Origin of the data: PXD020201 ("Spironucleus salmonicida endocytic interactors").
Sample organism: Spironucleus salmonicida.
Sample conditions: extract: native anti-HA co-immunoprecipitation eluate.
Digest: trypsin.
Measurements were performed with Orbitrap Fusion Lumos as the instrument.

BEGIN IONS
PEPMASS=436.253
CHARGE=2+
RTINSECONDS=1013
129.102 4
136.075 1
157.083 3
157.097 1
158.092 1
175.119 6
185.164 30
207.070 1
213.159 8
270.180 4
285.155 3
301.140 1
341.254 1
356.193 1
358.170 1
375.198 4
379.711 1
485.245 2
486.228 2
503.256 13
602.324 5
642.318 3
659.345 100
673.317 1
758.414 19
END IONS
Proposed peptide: IVGVQAER
Match confidence: 0.99
Mods: none; Matched intensity: 96%; Bonds covered: 6 of 7; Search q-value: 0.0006; Observed mass: 870.491 Da; Residues whose order the peaks leave open: A6-E7
Fragment assignments: y6 (659.345); a2 (185.164); y7 (758.414); y4 (503.256); b2 (213.159); y1 (175.119); y5 (602.324); VG-CO internal (129.102); b3 (270.180); y3 (375.198); GVQ internal (285.155); y6-NH3 (642.318); y4-NH3 (486.228); y4-H2O (485.245); VG internal (157.097); y3-NH3 (358.170); GVQA internal (356.193); y7++ (379.711); y1-NH3 (158.092)